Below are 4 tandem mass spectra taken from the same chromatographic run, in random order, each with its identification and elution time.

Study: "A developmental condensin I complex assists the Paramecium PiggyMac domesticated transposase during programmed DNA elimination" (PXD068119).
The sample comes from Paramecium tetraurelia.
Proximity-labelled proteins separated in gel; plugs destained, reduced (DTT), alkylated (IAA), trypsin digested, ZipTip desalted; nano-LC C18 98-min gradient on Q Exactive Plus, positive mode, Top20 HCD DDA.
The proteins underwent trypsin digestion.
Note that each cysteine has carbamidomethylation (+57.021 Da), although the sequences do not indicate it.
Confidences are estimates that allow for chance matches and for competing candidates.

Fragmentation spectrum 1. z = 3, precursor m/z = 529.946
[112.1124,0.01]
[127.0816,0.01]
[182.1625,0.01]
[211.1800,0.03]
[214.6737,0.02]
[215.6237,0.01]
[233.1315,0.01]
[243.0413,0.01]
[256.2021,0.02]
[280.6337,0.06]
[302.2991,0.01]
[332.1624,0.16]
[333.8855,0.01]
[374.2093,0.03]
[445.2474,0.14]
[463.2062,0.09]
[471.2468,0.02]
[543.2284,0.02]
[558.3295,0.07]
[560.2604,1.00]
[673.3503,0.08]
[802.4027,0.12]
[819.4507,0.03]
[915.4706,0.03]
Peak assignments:
| m/z | ion |
|---|---|
| 280.63 | y4^2+ |
| 332.16 | b3 |
| 374.21 | internal IM(ox)I |
| 445.25 | b4 |
| 463.21 | y3 |
| 471.25 | internal ILED |
| 543.23 | y4-NH3 |
| 558.33 | b5 |
| 560.26 | y4 |
| 673.35 | y5 |
| 802.40 | b7 |
| 915.47 | b8 |
Proposed peptide: AIM(ox)ILEDIIPQCR 0.99
Retention time: 79.1 min

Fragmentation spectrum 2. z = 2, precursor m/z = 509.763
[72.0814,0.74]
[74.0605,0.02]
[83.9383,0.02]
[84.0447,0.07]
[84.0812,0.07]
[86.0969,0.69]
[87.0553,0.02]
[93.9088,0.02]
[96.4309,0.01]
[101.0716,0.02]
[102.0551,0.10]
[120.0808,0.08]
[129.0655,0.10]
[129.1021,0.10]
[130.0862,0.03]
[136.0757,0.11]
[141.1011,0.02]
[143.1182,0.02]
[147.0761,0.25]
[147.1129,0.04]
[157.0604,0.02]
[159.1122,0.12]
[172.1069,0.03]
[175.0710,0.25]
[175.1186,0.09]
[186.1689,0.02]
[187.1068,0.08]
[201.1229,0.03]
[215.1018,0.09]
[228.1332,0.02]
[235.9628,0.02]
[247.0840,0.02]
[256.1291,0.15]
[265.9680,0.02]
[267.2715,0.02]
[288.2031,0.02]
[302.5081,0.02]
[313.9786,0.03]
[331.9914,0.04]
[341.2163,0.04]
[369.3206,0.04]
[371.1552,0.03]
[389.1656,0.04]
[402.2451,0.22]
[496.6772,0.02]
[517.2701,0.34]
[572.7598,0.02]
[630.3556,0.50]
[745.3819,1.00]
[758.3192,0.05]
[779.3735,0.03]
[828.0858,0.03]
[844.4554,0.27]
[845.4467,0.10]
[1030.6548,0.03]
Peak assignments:
| m/z | ion |
|---|---|
| 72.08 | immonium V |
| 86.10 | immonium L/I |
| 87.06 | immonium N |
| 147.08 | a2 |
| 157.06 | b2-H2O |
| 159.11 | internal SV-CO |
| 175.07 | b2 |
| 175.12 | y1 |
| 187.11 | internal SV |
| 215.10 | internal VD |
| 228.13 | internal NL |
| 256.13 | b3-H2O |
| 288.20 | y2 |
| 371.16 | b4-H2O |
| 389.17 | b4 |
| 402.25 | y3 |
| 517.27 | y4 |
| 630.36 | y5 |
| 745.38 | y6 |
| 844.46 | y7 |
Proposed peptide: SSVDIDNLR 0.99
Retention time: 35.6 min

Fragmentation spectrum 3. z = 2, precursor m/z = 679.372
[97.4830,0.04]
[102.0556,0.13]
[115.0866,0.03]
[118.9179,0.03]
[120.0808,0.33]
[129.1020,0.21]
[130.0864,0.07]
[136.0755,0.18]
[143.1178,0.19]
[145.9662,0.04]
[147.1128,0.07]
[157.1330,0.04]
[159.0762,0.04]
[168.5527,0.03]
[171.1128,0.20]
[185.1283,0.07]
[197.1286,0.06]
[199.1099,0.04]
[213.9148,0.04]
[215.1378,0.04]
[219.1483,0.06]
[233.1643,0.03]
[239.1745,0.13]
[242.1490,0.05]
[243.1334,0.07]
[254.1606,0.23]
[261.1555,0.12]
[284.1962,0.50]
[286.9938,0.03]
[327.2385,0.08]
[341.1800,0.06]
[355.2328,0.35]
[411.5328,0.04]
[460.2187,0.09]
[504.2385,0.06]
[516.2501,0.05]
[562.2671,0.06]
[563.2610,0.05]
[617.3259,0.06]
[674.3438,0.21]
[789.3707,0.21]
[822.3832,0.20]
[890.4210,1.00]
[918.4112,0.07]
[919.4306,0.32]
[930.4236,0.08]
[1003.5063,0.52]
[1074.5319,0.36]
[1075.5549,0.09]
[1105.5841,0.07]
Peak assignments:
| m/z | ion |
|---|---|
| 102.06 | immonium E |
| 129.10 | y1-H2O |
| 130.09 | y1-NH3 |
| 143.12 | a2 |
| 147.11 | y1 |
| 157.13 | internal LA-CO |
| 171.11 | b2 |
| 185.13 | internal LA |
| 197.13 | internal IT-H2O |
| 215.14 | internal IT |
| 261.16 | y2 |
| 284.20 | b3 |
| 327.24 | a4 |
| 355.23 | b4 |
| 504.24 | y4 |
| 617.33 | y5 |
| 674.34 | y6 |
| 789.37 | y7 |
| 890.42 | y8 |
| 1003.51 | y9 |
| 1074.53 | y10 |
Proposed peptide: GLLAITDGLNENK 0.99
Retention time: 60.0 min

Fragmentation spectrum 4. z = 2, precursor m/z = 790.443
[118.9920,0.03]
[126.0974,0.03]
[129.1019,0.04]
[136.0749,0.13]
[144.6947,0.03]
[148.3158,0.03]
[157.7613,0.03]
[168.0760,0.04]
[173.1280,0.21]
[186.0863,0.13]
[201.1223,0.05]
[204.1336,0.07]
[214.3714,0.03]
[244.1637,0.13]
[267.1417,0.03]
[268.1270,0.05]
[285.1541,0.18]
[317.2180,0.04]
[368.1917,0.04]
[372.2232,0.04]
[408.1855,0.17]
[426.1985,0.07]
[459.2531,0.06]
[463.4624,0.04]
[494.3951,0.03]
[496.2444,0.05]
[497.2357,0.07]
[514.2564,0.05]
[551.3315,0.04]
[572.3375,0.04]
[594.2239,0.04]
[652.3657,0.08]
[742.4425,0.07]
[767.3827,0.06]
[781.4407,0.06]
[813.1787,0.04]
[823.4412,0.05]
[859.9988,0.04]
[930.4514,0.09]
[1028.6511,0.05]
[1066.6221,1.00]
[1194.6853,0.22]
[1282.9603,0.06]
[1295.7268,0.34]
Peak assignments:
| m/z | ion |
|---|---|
| 129.10 | y1-H2O |
| 168.08 | b2-H2O |
| 173.13 | internal VT-CO |
| 186.09 | b2 |
| 201.12 | internal VT |
| 244.16 | y2 |
| 267.14 | b3-H2O |
| 268.13 | b3-NH3 |
| 285.15 | b3 |
| 368.19 | b4-H2O |
| 372.22 | y3 |
| 426.20 | b5-NH3 |
| 459.25 | y4 |
| 496.24 | b6-H2O |
| 497.24 | b6-NH3 |
| 514.26 | b6 |
| 572.34 | y5 |
| 742.44 | y7 |
| 781.44 | precursor-H2O^2+ |
| 1066.62 | y10 |
| 1194.69 | y12 |
| 1295.73 | y13 |
Proposed peptide: QGVTGAPNIGLISQPK 0.99
Retention time: 53.3 min